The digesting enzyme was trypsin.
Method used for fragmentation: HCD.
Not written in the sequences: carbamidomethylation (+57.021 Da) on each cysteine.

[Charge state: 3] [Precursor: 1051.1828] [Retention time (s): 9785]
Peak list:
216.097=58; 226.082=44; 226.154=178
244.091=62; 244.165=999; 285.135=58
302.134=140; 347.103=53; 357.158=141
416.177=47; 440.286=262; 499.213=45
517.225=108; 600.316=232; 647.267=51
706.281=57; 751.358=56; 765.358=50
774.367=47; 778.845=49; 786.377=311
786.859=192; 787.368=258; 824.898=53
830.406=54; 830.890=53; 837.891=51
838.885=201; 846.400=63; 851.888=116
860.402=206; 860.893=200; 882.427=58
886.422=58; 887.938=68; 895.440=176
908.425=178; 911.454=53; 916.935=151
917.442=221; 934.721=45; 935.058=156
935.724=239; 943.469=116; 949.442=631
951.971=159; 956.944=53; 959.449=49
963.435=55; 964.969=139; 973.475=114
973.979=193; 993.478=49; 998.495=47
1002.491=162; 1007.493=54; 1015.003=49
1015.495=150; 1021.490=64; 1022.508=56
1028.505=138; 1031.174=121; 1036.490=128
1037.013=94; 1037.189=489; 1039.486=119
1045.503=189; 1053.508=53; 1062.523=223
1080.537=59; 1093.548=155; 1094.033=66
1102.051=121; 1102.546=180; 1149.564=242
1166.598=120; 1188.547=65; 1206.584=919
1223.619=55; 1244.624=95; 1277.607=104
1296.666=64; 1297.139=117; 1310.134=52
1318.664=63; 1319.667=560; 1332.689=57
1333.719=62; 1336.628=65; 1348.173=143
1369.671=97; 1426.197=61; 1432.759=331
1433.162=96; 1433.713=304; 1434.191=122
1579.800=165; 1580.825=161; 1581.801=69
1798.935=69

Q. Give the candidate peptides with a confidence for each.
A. TAENTFNK(carb)THTFHFLLGSIYGECPVPK (confidence 98%)

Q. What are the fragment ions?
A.
mz,ion
244.165,y2
440.286,y4
600.316,y5
786.377,y7
1062.523,y9
1149.564,y10
1206.584,y11
1319.667,y12
1432.759,y13
1579.800,y14
1244.624,y21++
302.134,b3
416.177,b4
517.225,b5
949.442,b8
786.859,b13++
860.402,b14++
916.935,b15++
973.475,b16++
1045.503,b18++
1102.051,b19++
226.154,y2-H2O
973.979,y17-H2O++
499.213,b5-H2O
647.267,b6-NH3
851.888,b14-NH3++
908.425,b15-NH3++
964.969,b16-NH3++
993.478,b17-NH3++
1036.490,b18-H2O++
1037.013,b18-NH3++
1093.548,b19-NH3++
216.097,internal-NT
226.082,internal-EN-H2O
244.091,internal-EN
285.135,internal-FH
347.103,internal-GEC
357.158,internal-CPV
787.368,b13++ iso1
917.442,b15++ iso1
1102.546,b19++ iso1

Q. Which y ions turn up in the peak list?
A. y2, y4, y5, y7, y9, y10, y11, y12, y13, y14 and y21.

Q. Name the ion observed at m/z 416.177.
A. mz=416.177; ion=b4; description=the first 4 residues (TAEN), charge 1+